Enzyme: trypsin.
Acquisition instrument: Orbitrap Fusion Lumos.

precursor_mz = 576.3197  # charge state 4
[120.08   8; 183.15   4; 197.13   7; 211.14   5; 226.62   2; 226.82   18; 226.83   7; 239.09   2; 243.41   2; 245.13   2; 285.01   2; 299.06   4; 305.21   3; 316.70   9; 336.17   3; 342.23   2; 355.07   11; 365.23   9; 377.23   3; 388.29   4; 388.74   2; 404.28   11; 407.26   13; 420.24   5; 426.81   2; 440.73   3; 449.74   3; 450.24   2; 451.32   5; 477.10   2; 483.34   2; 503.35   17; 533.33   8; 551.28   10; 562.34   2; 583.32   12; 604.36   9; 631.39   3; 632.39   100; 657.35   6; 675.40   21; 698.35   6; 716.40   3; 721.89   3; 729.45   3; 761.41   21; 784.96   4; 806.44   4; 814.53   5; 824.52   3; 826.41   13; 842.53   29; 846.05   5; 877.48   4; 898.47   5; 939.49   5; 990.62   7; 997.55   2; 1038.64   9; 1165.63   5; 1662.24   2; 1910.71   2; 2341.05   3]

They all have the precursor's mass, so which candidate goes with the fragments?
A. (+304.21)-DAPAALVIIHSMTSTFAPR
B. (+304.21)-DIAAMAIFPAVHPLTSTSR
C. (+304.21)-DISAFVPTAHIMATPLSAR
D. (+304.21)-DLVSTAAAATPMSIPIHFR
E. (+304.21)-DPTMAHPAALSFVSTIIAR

Chosen: B ((+304.21)-DIAAMAIFPAVHPLTSTSR).

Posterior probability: 99%
Ion assignments: 120.08 imm F; 305.21 tag ion; 420.24 b1; 440.73 y8-H2O^2; 449.74 y8^2; 450.24 y4; 533.33 b2; 551.28 y5; 583.32 y11^2; 604.36 b3; 675.40 b4; 761.41 y7; 806.44 b5; 877.48 b6; 898.47 y8; 997.55 y9; 1165.63 y11